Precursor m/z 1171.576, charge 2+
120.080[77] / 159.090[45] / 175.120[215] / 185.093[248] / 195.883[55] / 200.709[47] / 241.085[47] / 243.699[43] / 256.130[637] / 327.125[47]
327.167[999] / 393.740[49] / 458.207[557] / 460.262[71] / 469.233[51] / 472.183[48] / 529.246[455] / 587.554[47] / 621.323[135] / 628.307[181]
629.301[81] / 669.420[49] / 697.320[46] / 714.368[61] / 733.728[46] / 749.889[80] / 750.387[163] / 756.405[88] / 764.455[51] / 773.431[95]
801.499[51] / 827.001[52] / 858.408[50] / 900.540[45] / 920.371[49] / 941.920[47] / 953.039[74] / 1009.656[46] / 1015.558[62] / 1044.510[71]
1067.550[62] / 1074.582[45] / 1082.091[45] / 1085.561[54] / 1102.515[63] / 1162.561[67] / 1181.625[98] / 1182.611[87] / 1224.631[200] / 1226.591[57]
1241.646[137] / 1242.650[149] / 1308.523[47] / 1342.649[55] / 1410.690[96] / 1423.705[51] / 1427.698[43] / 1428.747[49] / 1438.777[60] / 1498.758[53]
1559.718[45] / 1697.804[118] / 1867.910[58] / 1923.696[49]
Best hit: (+42.01)-AAAAMAVSEAWPELELAERER
Match confidence: 0.99
Chemical formula: C101H160N28O34S | Share of listed intensity explained: 68% | Bonds covered: 13 of 20 | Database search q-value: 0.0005 | Protein's organism: Mus musculus | Order taken from the database: A1-A2, S8-E9, P12-E13, L14-E15, L16-E18, R19-E20
Annotated peaks: 175.120 y1; 460.262 y3; 773.431 y6; 1015.558 y8; 1241.646 y10; 621.323 y10++; 714.368 y11++; 1498.758 y12; 749.889 y12++; 185.093 b2; 256.130 b3; 327.167 b4; 458.207 b5; 529.246 b6; 628.307 b7; 756.405 y6-NH3; 1224.631 y10-NH3; 1410.690 y11-NH3; 1697.804 y14-NH3; 1867.910 y16-NH3; 1162.561 precursor-H2O++; 469.233 int. PELE; 159.090 W immonium; 1242.650 y10 M+1

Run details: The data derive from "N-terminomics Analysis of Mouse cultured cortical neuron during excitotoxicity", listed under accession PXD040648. The sample originates from Mus musculus. Conditions of this sample: strain: C57BL/6; material: primary cortical neurons (embryonic, 7 days in vitro); medium: neurobasal medium with B27; extract: N-terminal peptide enrichment (TAILS); fraction: fraction 2. Protein digestion was performed with trypsin. Fragmentation: HCD; instrument: LTQ Orbitrap.